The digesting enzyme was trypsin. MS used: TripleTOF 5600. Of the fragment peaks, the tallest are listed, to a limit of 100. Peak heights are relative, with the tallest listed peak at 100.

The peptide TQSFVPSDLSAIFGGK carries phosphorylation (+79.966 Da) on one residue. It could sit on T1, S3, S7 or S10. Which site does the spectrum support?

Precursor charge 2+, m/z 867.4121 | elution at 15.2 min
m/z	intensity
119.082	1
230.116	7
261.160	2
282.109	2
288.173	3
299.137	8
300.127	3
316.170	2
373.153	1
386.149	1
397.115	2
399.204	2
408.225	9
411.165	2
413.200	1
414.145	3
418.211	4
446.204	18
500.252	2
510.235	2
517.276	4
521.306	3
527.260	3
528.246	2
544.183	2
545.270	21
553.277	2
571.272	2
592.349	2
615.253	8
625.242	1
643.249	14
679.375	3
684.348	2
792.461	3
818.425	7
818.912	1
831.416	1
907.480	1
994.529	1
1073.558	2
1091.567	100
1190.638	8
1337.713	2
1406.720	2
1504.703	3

The peptide is TQS[+79.9663]FVPSDLSAIFGGK, with the modification on S3. S3, not T1, is consistent with b2 at 230.116 and y14 at 1504.703. The observation of b5 at 643.249, y11 at 1091.567 and y12 at 1190.638 is consistent with S3 and inconsistent with S7. Localization to S3 is in line with b5 at 643.249, y11 at 1091.567 and y12 at 1190.638; localization to S10 is not.

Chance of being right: 99%
Assigned peaks: 230.116 (b2); 261.160 (y3); 299.137 (b3-98); 397.115 (b3); 408.225 (y4); 413.200 (int(PSDL)); 414.145 (int(S[+79.9663]FV)); 446.204 (b4-98); 521.306 (y5); 544.183 (b4); 545.270 (b5-98); 571.272 (int(PSDLSA)); 592.349 (y6); 615.253 (a5); 625.242 (b5-18); 643.249 (b5); 679.375 (y7); 792.461 (y8); 818.425 (parent-98^2); 907.480 (y9); 994.529 (y10); 1073.558 (y11-18); 1091.567 (y11); 1190.638 (y12); 1337.713 (y13); 1406.720 (y14-98); 1504.703 (y14)